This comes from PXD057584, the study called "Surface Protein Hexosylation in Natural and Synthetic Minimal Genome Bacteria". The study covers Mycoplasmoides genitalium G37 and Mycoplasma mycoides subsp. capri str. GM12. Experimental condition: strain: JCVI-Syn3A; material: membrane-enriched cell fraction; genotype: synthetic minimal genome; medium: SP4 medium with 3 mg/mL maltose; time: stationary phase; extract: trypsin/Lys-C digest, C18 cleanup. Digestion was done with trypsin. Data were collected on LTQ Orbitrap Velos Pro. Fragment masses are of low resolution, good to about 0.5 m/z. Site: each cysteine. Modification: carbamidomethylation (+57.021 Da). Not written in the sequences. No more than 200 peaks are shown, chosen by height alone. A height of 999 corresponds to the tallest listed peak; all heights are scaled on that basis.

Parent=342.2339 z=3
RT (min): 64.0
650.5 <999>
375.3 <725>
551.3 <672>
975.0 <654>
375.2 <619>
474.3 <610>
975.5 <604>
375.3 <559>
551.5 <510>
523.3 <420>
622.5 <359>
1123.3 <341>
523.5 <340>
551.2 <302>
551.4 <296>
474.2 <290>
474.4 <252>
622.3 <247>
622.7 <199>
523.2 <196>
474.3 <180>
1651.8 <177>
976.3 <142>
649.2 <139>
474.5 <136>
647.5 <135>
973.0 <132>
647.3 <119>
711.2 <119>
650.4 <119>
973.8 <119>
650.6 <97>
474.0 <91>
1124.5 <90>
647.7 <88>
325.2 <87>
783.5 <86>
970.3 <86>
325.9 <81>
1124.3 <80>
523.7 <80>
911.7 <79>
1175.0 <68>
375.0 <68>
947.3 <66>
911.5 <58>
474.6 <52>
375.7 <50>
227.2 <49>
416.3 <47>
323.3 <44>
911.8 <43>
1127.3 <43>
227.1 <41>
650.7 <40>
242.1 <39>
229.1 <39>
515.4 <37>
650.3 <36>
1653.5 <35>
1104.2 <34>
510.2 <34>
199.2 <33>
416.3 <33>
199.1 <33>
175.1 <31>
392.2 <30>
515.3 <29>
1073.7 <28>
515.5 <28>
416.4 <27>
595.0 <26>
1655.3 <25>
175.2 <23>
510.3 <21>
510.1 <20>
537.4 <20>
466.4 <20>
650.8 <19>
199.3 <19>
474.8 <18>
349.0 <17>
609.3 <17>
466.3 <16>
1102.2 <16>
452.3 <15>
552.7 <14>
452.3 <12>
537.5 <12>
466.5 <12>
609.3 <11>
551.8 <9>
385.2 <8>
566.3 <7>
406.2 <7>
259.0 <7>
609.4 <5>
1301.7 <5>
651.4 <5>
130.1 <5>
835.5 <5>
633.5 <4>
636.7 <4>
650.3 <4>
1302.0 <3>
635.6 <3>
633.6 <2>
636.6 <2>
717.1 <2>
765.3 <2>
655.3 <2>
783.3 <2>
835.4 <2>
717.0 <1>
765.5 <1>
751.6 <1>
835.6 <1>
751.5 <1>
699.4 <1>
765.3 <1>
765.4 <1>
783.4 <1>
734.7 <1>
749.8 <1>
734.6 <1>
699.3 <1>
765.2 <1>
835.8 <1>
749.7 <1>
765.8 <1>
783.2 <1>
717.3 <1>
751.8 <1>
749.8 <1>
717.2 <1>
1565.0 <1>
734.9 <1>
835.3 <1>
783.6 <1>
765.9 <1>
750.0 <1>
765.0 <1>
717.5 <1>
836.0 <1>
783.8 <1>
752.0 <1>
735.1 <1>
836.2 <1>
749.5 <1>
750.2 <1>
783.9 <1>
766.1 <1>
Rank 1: IKLPVVVTR
Certainty: 45%
Competing matches: none found
Peak labels: [(175.1, "y_1"), (242.1, "b_2"), (375.3, "y_3"), (392.2, "y_7(2+)"), (474.3, "y_4"), (551.3, "b_5"), (650.5, "b_6"), (783.5, "y_7"), (911.7, "y_8")]